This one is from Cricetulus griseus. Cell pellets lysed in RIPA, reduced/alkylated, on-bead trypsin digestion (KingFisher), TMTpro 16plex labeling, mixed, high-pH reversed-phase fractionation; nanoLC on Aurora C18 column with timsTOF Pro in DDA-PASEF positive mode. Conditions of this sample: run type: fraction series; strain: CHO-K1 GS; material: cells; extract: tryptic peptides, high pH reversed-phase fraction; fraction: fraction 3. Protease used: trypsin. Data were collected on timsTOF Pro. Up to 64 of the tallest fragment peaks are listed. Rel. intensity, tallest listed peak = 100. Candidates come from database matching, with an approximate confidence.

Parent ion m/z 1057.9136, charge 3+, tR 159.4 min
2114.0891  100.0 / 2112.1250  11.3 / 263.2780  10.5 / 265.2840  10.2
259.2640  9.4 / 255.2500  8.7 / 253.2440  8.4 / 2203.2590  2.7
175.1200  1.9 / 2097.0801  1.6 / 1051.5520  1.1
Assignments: 2203.2590 [y20]
Hits: {"(ac)-GESALESGPVPGAPGGGPVHAVTVVTLLEK(tmtpro)": "60%", "(tmtpro)-QLC(cam)EALSNPEC(cam)K(tmtpro)LQFTTVIVGR": "10%"}
More than one peptide fits the precursor and some of the fragments.
Measured neutral mass: 3170.719 Da